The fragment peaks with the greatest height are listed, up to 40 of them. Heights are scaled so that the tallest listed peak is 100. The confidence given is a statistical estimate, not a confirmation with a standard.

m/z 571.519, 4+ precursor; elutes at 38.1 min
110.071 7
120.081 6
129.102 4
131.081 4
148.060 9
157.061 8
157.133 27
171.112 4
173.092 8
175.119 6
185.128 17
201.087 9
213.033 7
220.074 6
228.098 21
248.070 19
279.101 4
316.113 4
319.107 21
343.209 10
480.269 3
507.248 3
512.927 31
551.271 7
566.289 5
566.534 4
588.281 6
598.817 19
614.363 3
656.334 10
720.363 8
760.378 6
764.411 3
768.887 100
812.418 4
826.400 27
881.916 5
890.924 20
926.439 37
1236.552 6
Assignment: SC(cam)ALAEDPQDLRDGFQHPAR
Chance of being right: 99%
Next best: none
Modified residues: carbamidomethylation on C2; Share of listed intensity explained: 82%; Bond coverage: 13 of 19; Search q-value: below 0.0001; From protein: Cell division cycle and apoptosis regulator protein 1 (Ccar1, Q8CH18); Protein positions: 461-480; Observed mass: 2282.047 Da; Order not fixed by the main ion series: S1-C2, L11-D13, G14-Q16, P18-A19
Annotated peaks:
110.071 7 imm H
120.081 6 imm F
129.102 4 none
131.081 4 none
148.060 9 none
157.061 8 none
157.133 27 internal-AL-28
171.112 4 none
173.092 8 internal-AE-28
175.119 6 y1
185.128 17 internal-AL
201.087 9 internal-AE
213.033 7 none
220.074 6 a2
228.098 21 none
248.070 19 b2
279.101 4 none
316.113 4 internal-AED
319.107 21 b3
343.209 10 y3
480.269 3 y4
507.248 3 none
512.927 31 y13^3
551.271 7 y14^3
566.289 5 none
566.534 4 none
588.281 6 none
598.817 19 y10^2
614.363 3 none
656.334 10 y11^2
720.363 8 y12^2
760.378 6 y13-17^2
764.411 3 none
768.887 100 y13^2
812.418 4 y7
826.400 27 y14^2
881.916 5 y15-18^2
890.924 20 y15^2
926.439 37 y16^2
1236.552 6 none

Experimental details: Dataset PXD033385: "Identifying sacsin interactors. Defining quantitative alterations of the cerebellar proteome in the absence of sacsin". Organisms in this study: Homo sapiens and Mus musculus. Experimental condition: strain: C57BL/6; material: cerebellum; genotype: Sacs knockout; extract: whole tissue lysate (8 M urea); method: Orbitrap Exploris 480. The proteins were cleaved with trypsin. The method of fragmentation was HCD.